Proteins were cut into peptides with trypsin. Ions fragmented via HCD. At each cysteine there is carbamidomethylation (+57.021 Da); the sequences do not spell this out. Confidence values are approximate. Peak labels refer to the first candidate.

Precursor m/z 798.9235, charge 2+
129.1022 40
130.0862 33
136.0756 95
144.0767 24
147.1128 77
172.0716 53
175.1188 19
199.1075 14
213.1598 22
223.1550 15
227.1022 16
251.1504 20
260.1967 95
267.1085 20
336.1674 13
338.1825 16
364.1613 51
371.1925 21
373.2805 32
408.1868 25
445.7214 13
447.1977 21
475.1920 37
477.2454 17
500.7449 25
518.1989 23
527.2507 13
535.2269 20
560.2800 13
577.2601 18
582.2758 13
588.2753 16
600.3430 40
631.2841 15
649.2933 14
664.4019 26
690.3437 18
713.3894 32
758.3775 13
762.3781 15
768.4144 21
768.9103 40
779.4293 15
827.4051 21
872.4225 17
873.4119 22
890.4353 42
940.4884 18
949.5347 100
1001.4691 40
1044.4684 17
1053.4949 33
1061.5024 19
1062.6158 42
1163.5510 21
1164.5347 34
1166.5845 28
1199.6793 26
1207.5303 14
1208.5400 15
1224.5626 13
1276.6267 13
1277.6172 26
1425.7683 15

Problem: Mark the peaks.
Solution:
147.1128: y1 +K
260.1967: y2 +I
373.2805: y3 +I
664.4019: y5 +QY
779.4293: y6 +D
949.5347: y8 +GL
1062.6158: y9 +L
1199.6793: y10 +H
600.3430: y10++
1425.7683: y12 +PE
713.3894: y12++
172.0716: b1 +[+43.0058]-Q
535.2269: b4 +PEH
1061.5024: b9
1224.5626: b10 +Y
129.1022: y1-H2O
130.0862: y1-NH3
518.1989: b4-NH3
631.2841: b5-NH3
1044.4684: b9-NH3
1207.5303: b10-NH3
144.0767: a1
199.1075: int(PE-CO)
223.1550: int(HL-CO)
227.1022: int(PE)
251.1504: int(HL)
267.1085: int(EH)
364.1613: int(PEH)
477.2454: int(PEHL)
136.0756: immonium Y
1208.5400: b10-NH3 isotope

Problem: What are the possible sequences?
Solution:
* [+43.0058]-QPEHLGLDQYIIK (99%)

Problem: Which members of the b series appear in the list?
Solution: b1, b4, b9 and b10.